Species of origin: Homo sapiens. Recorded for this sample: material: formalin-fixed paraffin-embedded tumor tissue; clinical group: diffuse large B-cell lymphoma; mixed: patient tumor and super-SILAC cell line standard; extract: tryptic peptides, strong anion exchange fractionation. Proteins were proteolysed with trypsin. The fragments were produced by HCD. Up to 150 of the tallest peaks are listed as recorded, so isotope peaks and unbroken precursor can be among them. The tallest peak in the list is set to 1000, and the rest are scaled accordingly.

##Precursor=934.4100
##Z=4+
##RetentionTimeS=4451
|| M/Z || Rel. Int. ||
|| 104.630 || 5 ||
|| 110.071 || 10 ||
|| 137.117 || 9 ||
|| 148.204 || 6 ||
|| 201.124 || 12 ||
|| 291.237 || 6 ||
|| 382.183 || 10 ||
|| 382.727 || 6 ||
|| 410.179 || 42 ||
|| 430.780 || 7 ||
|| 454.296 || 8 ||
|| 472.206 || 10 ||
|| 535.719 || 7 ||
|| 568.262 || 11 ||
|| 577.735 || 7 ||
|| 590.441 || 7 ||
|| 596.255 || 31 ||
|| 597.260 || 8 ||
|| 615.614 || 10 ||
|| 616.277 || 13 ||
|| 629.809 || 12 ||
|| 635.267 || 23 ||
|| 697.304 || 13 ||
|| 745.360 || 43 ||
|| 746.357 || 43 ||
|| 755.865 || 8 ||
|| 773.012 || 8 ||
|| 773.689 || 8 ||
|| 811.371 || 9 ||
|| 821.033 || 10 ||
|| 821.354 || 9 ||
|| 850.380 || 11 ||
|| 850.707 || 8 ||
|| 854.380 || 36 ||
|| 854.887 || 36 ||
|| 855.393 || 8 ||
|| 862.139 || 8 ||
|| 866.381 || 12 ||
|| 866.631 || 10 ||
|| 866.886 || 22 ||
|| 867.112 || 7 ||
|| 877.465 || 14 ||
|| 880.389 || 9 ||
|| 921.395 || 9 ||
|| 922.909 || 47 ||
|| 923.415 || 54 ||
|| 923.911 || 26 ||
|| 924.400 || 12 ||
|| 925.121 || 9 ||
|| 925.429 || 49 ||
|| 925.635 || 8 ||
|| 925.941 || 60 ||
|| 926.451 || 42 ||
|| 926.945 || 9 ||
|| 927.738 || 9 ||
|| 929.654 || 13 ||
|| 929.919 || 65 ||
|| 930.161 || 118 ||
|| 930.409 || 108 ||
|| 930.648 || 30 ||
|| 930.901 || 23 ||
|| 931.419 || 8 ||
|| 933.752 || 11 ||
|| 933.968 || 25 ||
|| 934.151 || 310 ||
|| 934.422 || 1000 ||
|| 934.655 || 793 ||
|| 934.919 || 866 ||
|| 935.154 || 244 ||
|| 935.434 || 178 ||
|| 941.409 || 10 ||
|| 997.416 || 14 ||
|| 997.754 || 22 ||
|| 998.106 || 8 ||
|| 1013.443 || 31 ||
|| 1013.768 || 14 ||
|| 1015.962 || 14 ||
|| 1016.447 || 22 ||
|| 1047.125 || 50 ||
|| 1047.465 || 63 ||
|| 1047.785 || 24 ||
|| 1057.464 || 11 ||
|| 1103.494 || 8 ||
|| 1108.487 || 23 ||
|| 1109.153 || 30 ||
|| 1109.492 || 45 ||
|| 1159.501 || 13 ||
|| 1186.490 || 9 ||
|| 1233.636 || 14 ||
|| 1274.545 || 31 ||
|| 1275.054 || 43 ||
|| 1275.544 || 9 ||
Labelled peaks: y8 at 745.36, y15++ at 746.36, y17++ +SE at 854.38, y18++ +H at 922.91, y18+++ at 615.61, y19++ +W at 1015.96, y21++ +GQ at 1108.49, y22+++ +T at 773.01, y24+++ +GS at 821.03, y25++ +S at 1274.55, y34++++ at 880.39, b5 at 410.18, b6 +W at 596.26, b7 +T at 697.30, b12 at 1186.49, b21++ at 1057.46, a5 at 382.18, a6 at 568.26, p-H2O++++ at 929.65, p-NH3++++ at 929.92, imm. H at 110.07, b6 13C at 597.26, y17++ 13C at 854.89, y17++ 13C2 at 855.39, y18++ 13C at 923.42, y18++ 13C2 at 923.91, y25++ 13C at 1275.05
Leading candidate: GSAGHWTSESSVSGSTGQWHSESGSFRPDSPGSGNAR as its M+1 isotope
Confidence in the match: 0.85
Runners-up: GSAGHWTSESSVSGSTGQ(deam)WHSESGSFRPDSPGSGNAR [0.05]
The 1 Da shift has two readings: isotope or deamidation.
Mods: none
Chemical formula: C154H225N51O59
Monoisotopic mass: 3732.6174 Da
Bonds covered: 14 of 36
Source protein: Fibrinogen alpha chain (FGA, P02671)
Location: 368-404
Precursor neutral mass: 3733.611 Da (M+1 peak)
Residues whose order the peaks leave open: G1-A3, G4-H5, S8-V12, G14-S15, G17-Q18, S23-D29, S30-R37